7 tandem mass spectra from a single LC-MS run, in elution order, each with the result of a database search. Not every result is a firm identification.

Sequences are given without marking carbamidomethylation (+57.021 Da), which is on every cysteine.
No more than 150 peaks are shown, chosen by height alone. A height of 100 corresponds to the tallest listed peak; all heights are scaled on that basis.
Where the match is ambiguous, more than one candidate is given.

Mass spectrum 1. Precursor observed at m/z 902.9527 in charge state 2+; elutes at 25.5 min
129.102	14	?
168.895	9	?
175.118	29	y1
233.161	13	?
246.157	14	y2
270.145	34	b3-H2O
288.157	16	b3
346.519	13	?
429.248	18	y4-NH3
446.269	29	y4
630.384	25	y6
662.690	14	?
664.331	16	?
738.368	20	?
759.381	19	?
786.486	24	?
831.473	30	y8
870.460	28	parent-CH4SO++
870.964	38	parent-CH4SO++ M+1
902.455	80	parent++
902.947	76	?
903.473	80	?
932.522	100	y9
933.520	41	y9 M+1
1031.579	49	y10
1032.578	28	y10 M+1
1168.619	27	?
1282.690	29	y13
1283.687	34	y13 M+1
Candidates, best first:
  STVM(+15.99)SGGHVTNSAISLAR with an M+1 precursor (near certain, 98%)

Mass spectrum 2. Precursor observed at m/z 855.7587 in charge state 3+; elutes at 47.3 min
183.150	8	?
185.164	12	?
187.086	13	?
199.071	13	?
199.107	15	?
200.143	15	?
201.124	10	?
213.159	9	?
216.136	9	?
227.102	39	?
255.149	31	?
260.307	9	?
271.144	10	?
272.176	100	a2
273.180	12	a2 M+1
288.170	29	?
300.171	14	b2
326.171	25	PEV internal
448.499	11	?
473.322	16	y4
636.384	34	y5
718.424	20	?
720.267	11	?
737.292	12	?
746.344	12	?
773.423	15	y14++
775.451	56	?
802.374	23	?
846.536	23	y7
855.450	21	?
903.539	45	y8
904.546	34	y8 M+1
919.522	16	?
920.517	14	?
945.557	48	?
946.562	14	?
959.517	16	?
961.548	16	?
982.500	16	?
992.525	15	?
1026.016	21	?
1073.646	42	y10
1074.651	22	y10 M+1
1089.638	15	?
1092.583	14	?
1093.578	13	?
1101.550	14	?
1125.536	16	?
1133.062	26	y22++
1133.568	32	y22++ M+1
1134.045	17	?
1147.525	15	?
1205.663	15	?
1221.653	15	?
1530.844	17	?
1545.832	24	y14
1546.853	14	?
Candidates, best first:
  WIGGTSAGCEPEVM(+15.99)GLGPIYAVRK with an M+1 precursor (very likely, 85%)
  WIGGTSAGCEP(+15.99)EVMGLGPIYAVRK with an M+1 precursor (long shot, 5%)
The site of the modification is ambiguous.

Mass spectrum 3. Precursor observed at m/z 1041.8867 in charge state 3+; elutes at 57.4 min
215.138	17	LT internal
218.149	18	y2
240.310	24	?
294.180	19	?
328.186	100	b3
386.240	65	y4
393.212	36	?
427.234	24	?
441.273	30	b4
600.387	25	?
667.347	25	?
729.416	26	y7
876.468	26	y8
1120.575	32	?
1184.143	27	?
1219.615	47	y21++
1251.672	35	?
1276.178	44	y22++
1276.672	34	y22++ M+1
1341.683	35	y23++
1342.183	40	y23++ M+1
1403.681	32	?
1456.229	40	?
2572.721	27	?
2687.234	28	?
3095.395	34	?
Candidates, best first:
  IVDLMLAQVQN(+0.98)RLDEQELHFELTPAAK with an M+1 precursor (toss-up, 50%)
  IVDLMLAQVQNRLDEQ(+0.98)ELHFELTPAAK with an M+1 precursor (long shot, 15%)
  IVDLMLAQVQ(+0.98)NRLDEQELHFELTPAAK with an M+1 precursor (long shot, 15%)
  IVDLMLAQ(+0.98)VQNRLDEQELHFELTPAAK with an M+1 precursor (long shot, 10%)

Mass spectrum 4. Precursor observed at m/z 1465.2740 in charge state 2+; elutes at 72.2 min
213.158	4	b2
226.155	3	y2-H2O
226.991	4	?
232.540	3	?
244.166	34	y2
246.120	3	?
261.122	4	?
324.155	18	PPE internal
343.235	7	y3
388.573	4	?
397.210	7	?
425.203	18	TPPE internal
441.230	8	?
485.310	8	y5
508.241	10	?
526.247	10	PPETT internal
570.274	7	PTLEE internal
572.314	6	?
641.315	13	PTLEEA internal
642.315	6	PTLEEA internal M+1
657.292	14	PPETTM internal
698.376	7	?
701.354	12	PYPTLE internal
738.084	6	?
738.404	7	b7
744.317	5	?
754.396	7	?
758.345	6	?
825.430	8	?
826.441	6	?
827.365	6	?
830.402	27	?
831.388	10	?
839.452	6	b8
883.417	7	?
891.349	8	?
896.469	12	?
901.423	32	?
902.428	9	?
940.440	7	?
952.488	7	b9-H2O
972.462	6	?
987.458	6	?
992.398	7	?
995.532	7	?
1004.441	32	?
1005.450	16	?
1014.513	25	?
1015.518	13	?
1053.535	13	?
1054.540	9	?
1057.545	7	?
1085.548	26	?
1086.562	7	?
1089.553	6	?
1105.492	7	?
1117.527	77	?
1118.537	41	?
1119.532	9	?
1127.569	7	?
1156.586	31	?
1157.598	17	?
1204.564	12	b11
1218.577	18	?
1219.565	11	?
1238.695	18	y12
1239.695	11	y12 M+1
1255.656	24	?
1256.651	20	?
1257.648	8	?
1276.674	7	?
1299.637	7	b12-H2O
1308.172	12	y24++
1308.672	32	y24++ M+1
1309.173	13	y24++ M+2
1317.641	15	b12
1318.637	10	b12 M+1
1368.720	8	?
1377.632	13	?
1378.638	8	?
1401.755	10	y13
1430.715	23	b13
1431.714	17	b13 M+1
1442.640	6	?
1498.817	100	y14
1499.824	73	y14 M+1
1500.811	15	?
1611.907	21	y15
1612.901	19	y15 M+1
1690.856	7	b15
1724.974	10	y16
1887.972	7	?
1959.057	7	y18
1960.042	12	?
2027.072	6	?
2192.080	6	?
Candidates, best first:
  VITPPETTMSM(+15.99)IIPYPTLEEAIAAVPK with an M+1 precursor (very likely, 95%)

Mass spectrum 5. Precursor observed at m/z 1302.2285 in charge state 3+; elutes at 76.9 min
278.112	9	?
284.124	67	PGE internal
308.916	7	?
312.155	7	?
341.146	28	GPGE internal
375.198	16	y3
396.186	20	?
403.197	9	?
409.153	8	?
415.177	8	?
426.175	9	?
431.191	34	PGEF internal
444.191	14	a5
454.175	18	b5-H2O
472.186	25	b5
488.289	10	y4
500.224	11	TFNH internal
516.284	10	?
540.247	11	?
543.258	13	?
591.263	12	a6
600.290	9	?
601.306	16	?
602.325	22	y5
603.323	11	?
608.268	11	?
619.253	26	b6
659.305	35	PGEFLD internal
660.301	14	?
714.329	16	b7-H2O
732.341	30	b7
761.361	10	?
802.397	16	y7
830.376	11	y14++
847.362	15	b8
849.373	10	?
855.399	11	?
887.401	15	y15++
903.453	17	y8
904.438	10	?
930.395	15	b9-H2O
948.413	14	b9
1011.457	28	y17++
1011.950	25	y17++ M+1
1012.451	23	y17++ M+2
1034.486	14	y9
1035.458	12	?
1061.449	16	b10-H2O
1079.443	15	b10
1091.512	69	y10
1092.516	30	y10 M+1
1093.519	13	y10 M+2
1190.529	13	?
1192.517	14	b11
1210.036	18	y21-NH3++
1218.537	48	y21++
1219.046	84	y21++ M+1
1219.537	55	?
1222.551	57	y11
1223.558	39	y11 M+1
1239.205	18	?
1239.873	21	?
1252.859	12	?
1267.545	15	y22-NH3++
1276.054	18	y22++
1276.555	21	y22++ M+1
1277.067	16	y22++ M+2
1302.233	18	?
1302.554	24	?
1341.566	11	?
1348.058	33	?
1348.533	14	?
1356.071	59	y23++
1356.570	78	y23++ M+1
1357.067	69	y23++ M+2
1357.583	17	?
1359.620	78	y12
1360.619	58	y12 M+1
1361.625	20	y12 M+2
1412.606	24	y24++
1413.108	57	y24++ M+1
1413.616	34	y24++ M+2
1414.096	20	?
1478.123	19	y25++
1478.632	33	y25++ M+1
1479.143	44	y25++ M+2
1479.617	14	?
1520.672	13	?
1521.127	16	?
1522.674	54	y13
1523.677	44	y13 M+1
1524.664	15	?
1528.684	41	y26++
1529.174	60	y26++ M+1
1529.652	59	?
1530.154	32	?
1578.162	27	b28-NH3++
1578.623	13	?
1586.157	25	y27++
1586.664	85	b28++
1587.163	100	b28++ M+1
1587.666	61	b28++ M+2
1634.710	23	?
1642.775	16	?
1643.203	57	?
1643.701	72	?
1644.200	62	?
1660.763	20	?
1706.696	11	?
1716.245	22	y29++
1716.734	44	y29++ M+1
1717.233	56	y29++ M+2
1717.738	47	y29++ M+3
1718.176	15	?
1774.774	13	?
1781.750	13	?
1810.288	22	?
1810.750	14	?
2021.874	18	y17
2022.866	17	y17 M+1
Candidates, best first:
  MGPGEFLDTMICDGLEDTFNHYHMGMTAENIAER with an M+2 precursor (near certain, 99%)

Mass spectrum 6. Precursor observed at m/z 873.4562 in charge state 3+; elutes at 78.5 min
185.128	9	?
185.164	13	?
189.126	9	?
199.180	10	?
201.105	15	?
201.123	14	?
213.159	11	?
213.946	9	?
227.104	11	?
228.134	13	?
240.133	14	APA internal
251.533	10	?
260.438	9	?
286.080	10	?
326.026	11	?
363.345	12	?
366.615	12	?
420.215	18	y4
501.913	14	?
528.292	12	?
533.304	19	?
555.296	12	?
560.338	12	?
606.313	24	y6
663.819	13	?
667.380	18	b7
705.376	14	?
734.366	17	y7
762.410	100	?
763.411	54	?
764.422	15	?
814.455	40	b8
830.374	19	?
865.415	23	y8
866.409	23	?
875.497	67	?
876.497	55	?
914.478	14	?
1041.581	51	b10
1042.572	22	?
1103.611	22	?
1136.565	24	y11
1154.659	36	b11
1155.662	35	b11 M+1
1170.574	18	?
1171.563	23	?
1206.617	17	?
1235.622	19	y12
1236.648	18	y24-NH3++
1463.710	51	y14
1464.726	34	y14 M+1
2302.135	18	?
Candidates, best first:
  KGEAPALFINIPMVSAIMQSVSGEK with an M+1 precursor (very likely, 90%)

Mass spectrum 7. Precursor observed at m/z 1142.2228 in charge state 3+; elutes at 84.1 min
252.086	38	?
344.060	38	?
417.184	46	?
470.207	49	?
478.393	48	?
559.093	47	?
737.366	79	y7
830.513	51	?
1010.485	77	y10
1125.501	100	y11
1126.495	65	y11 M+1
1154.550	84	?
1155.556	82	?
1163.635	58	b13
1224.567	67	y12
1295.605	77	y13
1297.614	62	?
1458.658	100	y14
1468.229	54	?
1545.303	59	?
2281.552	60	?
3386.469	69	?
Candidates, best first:
  AVANIAGPIADAVIGMDASDIYAVDAAMFAADGTR with an M+1 precursor (toss-up, 60%)

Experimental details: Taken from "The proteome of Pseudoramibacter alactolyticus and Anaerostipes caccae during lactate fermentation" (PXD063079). Species listed for the study: Anaerostipes caccae and Pseudoramibacter alactolyticus. Experimental condition: material: cells; time: mid-exponential phase. Digestion: trypsin. The instrument in this experiment was Q Exactive; ions were fragmented by HCD.